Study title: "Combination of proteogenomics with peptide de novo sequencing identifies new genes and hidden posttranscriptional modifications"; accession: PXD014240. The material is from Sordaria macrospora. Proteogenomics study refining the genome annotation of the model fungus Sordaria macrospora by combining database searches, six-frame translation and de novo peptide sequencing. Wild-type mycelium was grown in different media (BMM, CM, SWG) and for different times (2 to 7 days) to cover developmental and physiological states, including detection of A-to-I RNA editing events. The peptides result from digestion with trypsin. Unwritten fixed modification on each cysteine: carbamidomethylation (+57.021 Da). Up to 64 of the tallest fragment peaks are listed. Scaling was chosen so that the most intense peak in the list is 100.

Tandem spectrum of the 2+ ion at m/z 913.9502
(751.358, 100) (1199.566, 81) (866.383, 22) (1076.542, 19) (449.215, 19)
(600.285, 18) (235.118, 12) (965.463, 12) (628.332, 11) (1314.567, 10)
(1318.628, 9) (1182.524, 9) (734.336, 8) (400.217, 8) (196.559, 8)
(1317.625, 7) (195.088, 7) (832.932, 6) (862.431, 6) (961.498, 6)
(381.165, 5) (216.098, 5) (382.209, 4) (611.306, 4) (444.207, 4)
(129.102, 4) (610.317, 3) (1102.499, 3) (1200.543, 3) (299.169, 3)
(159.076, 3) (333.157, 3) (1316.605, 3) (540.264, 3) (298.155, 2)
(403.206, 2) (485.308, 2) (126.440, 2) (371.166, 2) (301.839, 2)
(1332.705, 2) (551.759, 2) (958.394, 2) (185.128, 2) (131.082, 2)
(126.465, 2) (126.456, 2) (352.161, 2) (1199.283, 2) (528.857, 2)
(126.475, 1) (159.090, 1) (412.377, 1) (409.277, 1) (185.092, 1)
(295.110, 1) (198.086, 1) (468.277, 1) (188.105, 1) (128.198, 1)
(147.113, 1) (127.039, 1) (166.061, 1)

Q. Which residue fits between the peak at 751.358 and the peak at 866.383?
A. Gap: 115.025 | Match: aspartate (D) | Residue mass: 115.027

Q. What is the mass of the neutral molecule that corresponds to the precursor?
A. The value is 1825.886 Da, the product of (m/z − 1.00728) and 2.

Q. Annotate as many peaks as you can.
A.
751.358,y6
1199.566,y10
866.383,y7
1076.542,b10
449.215,internal DPHV
600.285,y10(2+)
235.118,internal PH
965.463,y8
628.332,b6
1314.567,y11
1182.524,y10-NH3
734.336,y6-NH3
400.217,b4
862.431,b8
961.498,b9
216.098,internal NT
382.209,b4-H2O
611.306,b6-NH3
444.207,internal NTLD
610.317,b6-H2O
1102.499,y9
299.169,b3
540.264,y4
403.206,y3
551.759,y9(2+)
185.128,b2
352.161,internal HVD
198.086,internal NT-H2O

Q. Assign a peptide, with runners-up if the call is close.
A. LANTLDPHVDPNHNNR
Confidence: 0.99

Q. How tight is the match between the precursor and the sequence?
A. theoretical_mz=913.9483; error=+2.1 ppm.

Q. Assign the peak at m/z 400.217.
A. The peak at m/z 400.217 is b4: the first 4 residues (LANT), charge 1+.